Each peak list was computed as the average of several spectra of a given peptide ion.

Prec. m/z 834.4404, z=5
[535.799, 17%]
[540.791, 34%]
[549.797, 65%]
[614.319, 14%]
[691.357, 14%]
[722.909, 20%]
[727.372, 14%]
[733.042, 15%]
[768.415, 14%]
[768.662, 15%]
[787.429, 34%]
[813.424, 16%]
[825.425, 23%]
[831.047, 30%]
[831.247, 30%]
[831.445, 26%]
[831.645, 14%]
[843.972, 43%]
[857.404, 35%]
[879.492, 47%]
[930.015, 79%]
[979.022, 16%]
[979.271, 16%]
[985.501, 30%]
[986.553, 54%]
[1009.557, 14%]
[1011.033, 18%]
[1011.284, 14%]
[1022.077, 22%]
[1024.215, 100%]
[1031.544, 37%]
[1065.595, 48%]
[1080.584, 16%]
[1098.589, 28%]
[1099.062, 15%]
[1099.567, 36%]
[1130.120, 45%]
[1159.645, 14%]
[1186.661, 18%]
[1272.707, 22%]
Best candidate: EDQIREVHPKVLEITGPHSYEQVLEHVHHYVPKPK (60%)
Labelled peaks:
722.909  b(12)++
787.429  b(13)++
831.047  precursor-NH3^5
831.247  precursor-NH3^5 13C
831.445  precursor-NH3^5 13C2
831.645  precursor-NH3^5 13C3
843.972  b(14)++
1031.544  b(18)-NH3++

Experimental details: Species sampled: Escherichia coli. MS/MS fragmentation: HCD.